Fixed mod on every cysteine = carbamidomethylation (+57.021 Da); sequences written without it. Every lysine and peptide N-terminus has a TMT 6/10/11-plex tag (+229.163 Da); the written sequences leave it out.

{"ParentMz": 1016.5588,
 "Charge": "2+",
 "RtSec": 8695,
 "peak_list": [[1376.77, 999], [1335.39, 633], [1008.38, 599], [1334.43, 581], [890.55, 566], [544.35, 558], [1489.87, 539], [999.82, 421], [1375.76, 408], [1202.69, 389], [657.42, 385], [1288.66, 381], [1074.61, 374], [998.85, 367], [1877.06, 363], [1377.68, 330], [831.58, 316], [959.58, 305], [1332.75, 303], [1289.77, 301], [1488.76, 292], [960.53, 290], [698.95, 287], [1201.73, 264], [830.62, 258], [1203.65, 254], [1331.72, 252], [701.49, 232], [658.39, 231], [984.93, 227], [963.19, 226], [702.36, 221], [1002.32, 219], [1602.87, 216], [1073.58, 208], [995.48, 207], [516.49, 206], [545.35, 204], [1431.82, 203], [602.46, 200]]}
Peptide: NSLISSLEEEVSILNR
Confidence: 99%
Mods: only the fixed ones
Chemical formula: C84[13C]4H151N22[15N]O31
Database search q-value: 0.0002
From protein: Nuclear mitotic apparatus protein 1 (NUMA1, Q14980)
Position in protein: 1224-1239
Species: Homo sapiens
Observed mass: 2031.103 Da
Order taken from the database: N1-L3, L7-E8, S12-R16
Annotated peaks: 516.49 [a3] | 544.35 [b3] | 545.35 [b3 isotope] | 602.46 [y5] | 657.42 [b4] | 701.49 [y6] | 830.62 [y7] | 831.58 [b6] | 959.58 [y8] | 1073.58 [b8] | 1201.73 [y10] | 1202.69 [b9] | 1203.65 [b9 isotope] | 1288.66 [y11] | 1289.77 [y11 isotope] | 1331.72 [b10] | 1375.76 [y12] | 1488.76 [y13] | 1602.87 [a13]

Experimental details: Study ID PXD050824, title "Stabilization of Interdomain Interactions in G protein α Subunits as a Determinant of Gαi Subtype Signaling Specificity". Taxon: Homo sapiens. Enzymatic digestion was performed using trypsin. Recorded with CID fragmentation (instrument: Orbitrap Fusion). Fragment m/z values are accurate only to about 0.5.